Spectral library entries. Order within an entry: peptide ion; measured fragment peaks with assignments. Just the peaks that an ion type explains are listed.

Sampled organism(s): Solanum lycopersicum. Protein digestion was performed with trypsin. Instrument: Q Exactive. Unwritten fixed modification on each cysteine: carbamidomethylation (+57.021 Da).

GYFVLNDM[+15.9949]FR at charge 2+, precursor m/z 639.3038
[120.081, 100] "imm. F";
[136.076, 28] "imm. Y";
[158.092, 3] "y1-NH3";
[175.119, 20] "y1";
[193.097, 30] "a2";
[219.149, 21] "FV-CO internal";
[221.092, 27] "b2";
[228.135, 2] "LN internal";
[247.146, 4] "FV internal";
[322.191, 3] "y2";
[368.161, 27] "b3";
[405.226, 5] "y3-CH4SO";
[469.224, 3] "y3";
[584.254, 4] "y4";
[634.298, 22] "y5-CH4SO";
[698.294, 25] "y5";
[747.378, 41] "y6-CH4SO";
[811.380, 33] "y6";
[846.445, 24] "y7-CH4SO";
[910.449, 12] "y7";
[993.516, 14] "y8-CH4SO";
[1057.515, 4] "y8"
Estimated probability: 0.99

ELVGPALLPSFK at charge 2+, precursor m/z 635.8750
[120.081, 17] "imm. F";
[127.087, 5] "GP-CO internal";
[129.102, 12] "y1-H2O";
[130.086, 3] "y1-NH3";
[141.102, 3] "PA-CO internal";
[147.113, 4] "y1";
[155.082, 8] "GP internal";
[157.097, 4] "VG internal";
[167.081, 2] "PS-H2O internal";
[169.097, 11] "PA internal";
[185.092, 4] "PS internal";
[215.139, 78] "a2";
[225.123, 12] "b2-H2O";
[226.120, 4] "GPA internal";
[243.134, 54] "b2";
[282.181, 11] "PAL internal";
[294.182, 4] "y2";
[314.151, 4] "PSF-H2O internal";
[324.192, 5] "b3-H2O";
[332.161, 4] "PSF internal";
[339.203, 9] "GPAL internal";
[381.214, 10] "y3";
[436.764, 24] "y8++";
[460.255, 4] "y4-H2O";
[478.266, 100] "y4";
[591.352, 23] "y5";
[704.440, 15] "y6";
[775.470, 20] "y7";
[872.526, 28] "y8";
[929.545, 45] "y9";
[1028.613, 16] "y10"
Estimated probability: 0.99

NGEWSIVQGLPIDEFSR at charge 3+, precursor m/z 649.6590
[120.081, 3] "imm. F";
[144.077, 2] "a2";
[159.092, 6] "imm. W";
[172.072, 7] "b2";
[175.119, 6] "y1";
[183.149, 17] "LP-CO internal";
[186.088, 2] "QG internal";
[187.071, 2] "GE internal";
[211.144, 5] "LP internal";
[228.135, 6] "VQ internal";
[284.088, 1] "b3-NH3";
[285.157, 2] "VQG internal";
[301.114, 14] "b3";
[326.172, 6] "PID internal";
[409.219, 7] "y3";
[432.218, 18] "y7++";
[455.212, 3] "PIDE internal";
[487.195, 2] "b4";
[538.263, 17] "y4";
[556.219, 2] "b5-H2O";
[574.227, 2] "b5";
[653.289, 24] "y5";
[669.302, 10] "b6-H2O";
[766.372, 11] "y6";
[768.369, 2] "b7-H2O";
[845.413, 2] "y7-H2O";
[846.408, 7] "y7-NH3";
[863.425, 100] "y7";
[971.459, 6] "b9";
[976.519, 2] "y8";
[1033.525, 13] "y9";
[1144.562, 2] "y10-NH3";
[1161.590, 3] "y10"
Estimated probability: 0.99

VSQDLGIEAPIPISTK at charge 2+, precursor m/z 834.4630
[129.102, 14] "y1-H2O";
[147.112, 5] "y1";
[159.113, 4] "a2";
[187.107, 20] "b2";
[248.160, 3] "y2";
[286.139, 6] "DLG internal";
[297.156, 3] "b3-H2O";
[298.143, 4] "b3-NH3";
[298.174, 3] "PIS internal";
[313.114, 3] "SQD-H2O internal";
[314.170, 3] "IEA internal";
[331.125, 28] "SQD internal";
[335.192, 21] "y3";
[371.190, 3] "GIEA internal";
[399.226, 4] "DLGI internal";
[430.193, 17] "b4";
[444.210, 9] "SQDL internal";
[527.322, 4] "y5-H2O";
[545.329, 100] "y5";
[600.301, 4] "b6";
[713.389, 5] "b7";
[755.467, 35] "y7";
[826.504, 23] "y8";
[937.532, 6] "y9-H2O";
[955.542, 40] "y9";
[1068.628, 12] "y10";
[1125.651, 48] "y11";
[1238.732, 13] "y12";
[1353.760, 4] "y13"
Estimated probability: 0.99